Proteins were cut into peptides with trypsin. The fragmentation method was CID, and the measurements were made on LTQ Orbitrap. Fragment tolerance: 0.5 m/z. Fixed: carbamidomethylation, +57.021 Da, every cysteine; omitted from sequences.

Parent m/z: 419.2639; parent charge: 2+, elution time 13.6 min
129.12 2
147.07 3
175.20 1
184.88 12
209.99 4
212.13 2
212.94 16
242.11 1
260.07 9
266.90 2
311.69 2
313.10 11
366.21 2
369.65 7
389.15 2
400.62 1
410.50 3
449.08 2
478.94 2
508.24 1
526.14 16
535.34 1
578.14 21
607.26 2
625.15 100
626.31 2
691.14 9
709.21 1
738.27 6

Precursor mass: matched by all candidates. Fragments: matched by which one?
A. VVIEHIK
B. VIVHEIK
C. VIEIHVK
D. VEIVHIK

Result: B, VIVHEIK.

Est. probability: 0.99
Labelled peaks: 147.07: y1; 184.88: a2; 212.94: b2; 260.07: y2; 313.10: y5++; 369.65: y6++; 389.15: y3; 449.08: b4; 526.14: y4; 578.14: b5; 625.15: y5; 626.31: y5 isotope; 691.14: b6; 738.27: y6